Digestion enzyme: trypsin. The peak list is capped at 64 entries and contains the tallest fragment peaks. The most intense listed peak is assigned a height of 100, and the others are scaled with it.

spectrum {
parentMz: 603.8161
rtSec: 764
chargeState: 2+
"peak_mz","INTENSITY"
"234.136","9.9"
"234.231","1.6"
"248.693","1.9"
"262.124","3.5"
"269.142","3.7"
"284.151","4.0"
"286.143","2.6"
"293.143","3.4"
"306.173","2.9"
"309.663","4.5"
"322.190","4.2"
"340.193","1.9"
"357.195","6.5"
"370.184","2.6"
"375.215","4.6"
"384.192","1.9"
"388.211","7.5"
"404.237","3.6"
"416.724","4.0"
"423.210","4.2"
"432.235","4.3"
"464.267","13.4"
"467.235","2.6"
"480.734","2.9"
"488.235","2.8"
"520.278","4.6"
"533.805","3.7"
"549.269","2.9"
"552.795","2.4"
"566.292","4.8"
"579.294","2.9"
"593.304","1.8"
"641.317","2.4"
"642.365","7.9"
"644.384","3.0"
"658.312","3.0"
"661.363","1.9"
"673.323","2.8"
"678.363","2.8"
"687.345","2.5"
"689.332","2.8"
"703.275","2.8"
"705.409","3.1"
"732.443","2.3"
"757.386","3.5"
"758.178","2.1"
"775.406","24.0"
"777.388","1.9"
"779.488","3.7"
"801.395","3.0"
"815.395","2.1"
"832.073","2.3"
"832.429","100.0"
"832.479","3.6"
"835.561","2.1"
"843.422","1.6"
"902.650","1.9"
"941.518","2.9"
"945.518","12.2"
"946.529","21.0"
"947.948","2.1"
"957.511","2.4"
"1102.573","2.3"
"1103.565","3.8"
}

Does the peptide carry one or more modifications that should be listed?
No modifications to list.

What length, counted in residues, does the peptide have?
Number of residues: 11.

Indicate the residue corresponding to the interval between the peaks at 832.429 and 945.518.
The step is 113.089; leucine or isoleucine (L/I) has residue mass 113.084 and matches it.

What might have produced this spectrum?
NFIGPVDAAFR
Est. probability: 99%

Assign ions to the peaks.
322.190 → y2 +FR
464.267 → y4 +AA
579.294 → y5 +D
678.363 → y6 +V
775.406 → y7 +P
388.211 → y7(2+)
832.429 → y8 +G
416.724 → y8(2+)
945.518 → y9 +I
262.124 → b2 +NF
375.215 → y3-H2O
357.195 → b3-H2O
286.143 → int. VDA

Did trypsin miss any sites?
No, none.

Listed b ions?
b2.